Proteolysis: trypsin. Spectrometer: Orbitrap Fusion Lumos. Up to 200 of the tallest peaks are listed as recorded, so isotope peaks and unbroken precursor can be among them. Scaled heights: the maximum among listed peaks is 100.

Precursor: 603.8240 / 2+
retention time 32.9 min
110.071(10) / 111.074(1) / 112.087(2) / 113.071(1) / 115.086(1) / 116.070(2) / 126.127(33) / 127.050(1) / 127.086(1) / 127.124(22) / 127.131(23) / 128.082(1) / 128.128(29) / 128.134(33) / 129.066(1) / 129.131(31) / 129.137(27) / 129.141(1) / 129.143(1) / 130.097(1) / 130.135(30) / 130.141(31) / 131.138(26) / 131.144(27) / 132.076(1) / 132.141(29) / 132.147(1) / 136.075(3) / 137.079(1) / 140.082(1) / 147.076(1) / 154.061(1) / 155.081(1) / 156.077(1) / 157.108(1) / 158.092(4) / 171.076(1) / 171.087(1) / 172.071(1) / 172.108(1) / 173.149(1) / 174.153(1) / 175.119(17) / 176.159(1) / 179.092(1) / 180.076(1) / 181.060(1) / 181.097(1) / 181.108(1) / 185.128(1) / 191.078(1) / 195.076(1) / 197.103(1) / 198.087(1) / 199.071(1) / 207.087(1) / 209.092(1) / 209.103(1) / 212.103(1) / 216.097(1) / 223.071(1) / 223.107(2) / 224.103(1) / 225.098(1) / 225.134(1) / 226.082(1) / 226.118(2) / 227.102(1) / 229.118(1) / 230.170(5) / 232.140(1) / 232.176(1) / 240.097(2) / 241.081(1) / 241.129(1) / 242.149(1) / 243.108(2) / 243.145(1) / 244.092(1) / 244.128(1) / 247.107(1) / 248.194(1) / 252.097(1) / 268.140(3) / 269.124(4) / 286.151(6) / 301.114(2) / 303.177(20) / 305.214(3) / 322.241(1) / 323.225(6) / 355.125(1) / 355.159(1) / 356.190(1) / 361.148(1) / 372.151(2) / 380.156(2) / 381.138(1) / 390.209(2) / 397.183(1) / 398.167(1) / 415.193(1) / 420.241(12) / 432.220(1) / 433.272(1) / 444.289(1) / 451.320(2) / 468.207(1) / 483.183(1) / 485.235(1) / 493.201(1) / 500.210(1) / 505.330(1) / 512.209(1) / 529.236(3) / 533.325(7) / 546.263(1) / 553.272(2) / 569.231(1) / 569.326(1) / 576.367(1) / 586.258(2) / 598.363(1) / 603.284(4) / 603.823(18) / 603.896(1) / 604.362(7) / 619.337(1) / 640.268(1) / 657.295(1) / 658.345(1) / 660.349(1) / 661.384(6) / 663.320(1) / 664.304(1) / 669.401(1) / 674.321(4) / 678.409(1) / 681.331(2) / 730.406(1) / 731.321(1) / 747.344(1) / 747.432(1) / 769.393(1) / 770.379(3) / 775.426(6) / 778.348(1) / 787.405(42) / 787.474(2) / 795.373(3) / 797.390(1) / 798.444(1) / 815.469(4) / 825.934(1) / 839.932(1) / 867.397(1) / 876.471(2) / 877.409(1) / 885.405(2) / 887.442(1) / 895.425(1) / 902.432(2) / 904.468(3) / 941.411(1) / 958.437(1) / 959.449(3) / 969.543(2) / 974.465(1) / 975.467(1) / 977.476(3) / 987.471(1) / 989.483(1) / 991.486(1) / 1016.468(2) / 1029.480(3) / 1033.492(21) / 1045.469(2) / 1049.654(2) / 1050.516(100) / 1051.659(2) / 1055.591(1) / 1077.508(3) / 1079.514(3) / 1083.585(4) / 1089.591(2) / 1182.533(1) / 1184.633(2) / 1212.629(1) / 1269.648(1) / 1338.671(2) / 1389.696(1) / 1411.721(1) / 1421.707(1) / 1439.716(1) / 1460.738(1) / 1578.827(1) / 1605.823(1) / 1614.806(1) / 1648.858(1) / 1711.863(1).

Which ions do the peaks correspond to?
y1+ 175.119 | y2+ 303.177 | y3+ 432.220 | y4+ 546.263 | y6+ 674.321 | y7+ 787.405 | b1+ 420.241 | b2+ 533.325 | b4+ 661.384 | b5+ 775.426 | b6+ 904.468 | y1-H2O+ 157.108 | y1-NH3+ 158.092 | y2-NH3+ 286.151 | y3-NH3+ 415.193 | y4-NH3+ 529.236 | y5-NH3+ 586.258 | y6-NH3+ 657.295 | y7-H2O+ 769.393 | y7-NH3+ 770.379 | b6-NH3+ 887.442 | a2+ 505.330 | a3+ 576.367 | a5+ 747.432 | a6+ 876.471 | precursor++ 603.823 | LAG internal 242.149 | AGN internal 243.108 | GNE internal 301.114 | LAGN internal 356.190 | NEQ internal 372.151 | imm. R-NH3 112.087 | tag ion 305.214 | tag reporter 126.127 | tag reporter 127.124 | tag reporter 127.131 | tag reporter 128.128 | tag reporter 128.134 | tag reporter 129.131 | tag reporter 129.137 | tag reporter 129.141 | tag reporter 129.143 | tag reporter 130.135 | tag reporter 130.141 | tag reporter 131.138 | tag reporter 131.144 | tag reporter 132.141 | tag reporter 132.147

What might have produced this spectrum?
(+304.21)-DLAGNEQR
P(correct): 99%

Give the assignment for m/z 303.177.
mz=303.177; ion=y2+; description=the last 2 residues (QR), charge 1+

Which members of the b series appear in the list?
b1, b2, b4, b5 and b6.

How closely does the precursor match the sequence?
Compared with the calculated m/z (603.8235), the error amounts to +0.8 ppm.

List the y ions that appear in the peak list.
y1, y2, y3, y4, y6 and y7.